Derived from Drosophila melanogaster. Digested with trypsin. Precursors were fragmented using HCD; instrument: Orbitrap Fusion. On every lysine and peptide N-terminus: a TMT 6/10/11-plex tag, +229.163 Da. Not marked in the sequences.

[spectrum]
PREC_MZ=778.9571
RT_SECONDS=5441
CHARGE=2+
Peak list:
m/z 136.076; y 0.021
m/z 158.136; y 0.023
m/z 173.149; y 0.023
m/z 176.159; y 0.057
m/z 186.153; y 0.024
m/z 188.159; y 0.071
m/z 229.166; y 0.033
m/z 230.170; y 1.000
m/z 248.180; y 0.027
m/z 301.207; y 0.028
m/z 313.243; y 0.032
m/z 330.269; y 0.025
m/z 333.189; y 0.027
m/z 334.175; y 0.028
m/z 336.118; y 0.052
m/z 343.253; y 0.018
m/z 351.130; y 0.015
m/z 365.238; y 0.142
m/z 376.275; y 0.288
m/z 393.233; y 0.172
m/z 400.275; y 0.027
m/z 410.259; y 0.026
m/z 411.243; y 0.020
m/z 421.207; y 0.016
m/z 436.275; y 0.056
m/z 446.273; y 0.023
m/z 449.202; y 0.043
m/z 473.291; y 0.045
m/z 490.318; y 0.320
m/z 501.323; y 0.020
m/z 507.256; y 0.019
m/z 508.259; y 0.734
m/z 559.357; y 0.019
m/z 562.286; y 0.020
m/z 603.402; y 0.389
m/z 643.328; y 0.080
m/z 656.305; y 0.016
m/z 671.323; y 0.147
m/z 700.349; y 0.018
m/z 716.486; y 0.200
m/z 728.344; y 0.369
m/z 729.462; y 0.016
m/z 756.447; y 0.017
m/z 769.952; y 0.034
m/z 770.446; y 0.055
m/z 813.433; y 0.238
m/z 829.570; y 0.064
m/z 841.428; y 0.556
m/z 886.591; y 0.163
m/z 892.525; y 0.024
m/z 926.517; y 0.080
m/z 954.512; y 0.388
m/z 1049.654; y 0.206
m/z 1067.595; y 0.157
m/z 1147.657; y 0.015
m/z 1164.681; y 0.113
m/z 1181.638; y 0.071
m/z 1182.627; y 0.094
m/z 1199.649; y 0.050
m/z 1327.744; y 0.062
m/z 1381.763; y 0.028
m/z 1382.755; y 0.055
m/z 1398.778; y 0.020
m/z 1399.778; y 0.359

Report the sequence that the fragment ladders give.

Given a precursor m/z of 778.9571 and a charge of 2+, the neutral mass equals 1555.900 Da.

y series | from C-terminus | start H2O + H+ (19.018):
y1 376.275: +357.257 = K(+229.16)
y2 490.318: +114.043 = N
y3 603.402: +113.084 = L/I
y4 716.486: +113.084 = L/I
y5 829.570: +113.084 = L/I
y6 886.591: +57.021 = G
y7 1049.654: +163.063 = Y
y8 1164.681: +115.027 = D
From the final y ion to the full peptide (MH+): 392.23 = Y with the terminal +229.16

The b series goes from the N-terminus, and its starting value is a proton (1.007):
b1 393.233: +392.226 = Y with the terminal +229.16
b2 508.259: +115.026 = D
b3 671.323: +163.064 = Y
b4 728.344: +57.021 = G
b5 841.428: +113.084 = L/I
b6 954.512: +113.084 = L/I
b7 1067.595: +113.083 = L/I
b8 1181.638: +114.043 = N
Gap between the last b ion and the whole peptide (MH+, less water): 357.26 = K(+229.16)

Match: YDYGLILNK, calculated mass 1555.902 Da. Caveat: nothing in these steps tells L from I.

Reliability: near certain
Peak assignments:
230.170  intact tag
508.259  b2
841.428  b5
603.402  y3
954.512  b6
728.344  b4
490.318  y2
376.275  y1
813.433  a5
1049.654  y7
716.486  y4
393.233  b1
886.591  y6
1067.595  b7
671.323  b3
365.238  a1
1164.681  y8
643.328  a3
926.517  a6
1181.638  b8
829.570  y5
770.446  precursor-NH3++
336.118  int. DYG
473.291  y2-NH3
449.202  int. DYGL
769.952  precursor-H2O++
334.175  int. YGL
136.076  Y immonium
700.349  a4
1147.657  y8-NH3